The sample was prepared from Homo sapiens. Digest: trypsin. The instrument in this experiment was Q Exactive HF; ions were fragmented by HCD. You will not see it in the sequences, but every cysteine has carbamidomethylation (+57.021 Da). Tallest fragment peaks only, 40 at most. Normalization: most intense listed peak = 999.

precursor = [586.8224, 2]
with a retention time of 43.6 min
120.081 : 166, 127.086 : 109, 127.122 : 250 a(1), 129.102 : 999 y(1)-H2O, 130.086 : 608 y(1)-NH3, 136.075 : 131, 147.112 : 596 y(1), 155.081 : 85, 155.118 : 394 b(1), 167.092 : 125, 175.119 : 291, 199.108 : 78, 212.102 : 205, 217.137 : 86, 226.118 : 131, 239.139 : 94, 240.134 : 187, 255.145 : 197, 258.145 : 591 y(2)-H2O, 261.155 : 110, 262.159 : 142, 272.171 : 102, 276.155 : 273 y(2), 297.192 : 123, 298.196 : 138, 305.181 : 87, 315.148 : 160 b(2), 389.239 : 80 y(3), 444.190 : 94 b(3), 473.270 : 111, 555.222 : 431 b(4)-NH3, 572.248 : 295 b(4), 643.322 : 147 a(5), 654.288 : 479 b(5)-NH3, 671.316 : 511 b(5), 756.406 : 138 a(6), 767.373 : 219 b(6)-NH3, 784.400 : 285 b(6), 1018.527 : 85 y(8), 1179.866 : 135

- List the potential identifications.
  [+26.0157]-KCEQVLIEK
Match confidence: strong, 90%

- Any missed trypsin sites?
  Missed sites: 1, after K1.

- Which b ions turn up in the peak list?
  b1, b2, b3, b4, b5 and b6.

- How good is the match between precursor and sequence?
  The theoretical value, m/z 586.8208, yields a relative error of +2.7 ppm.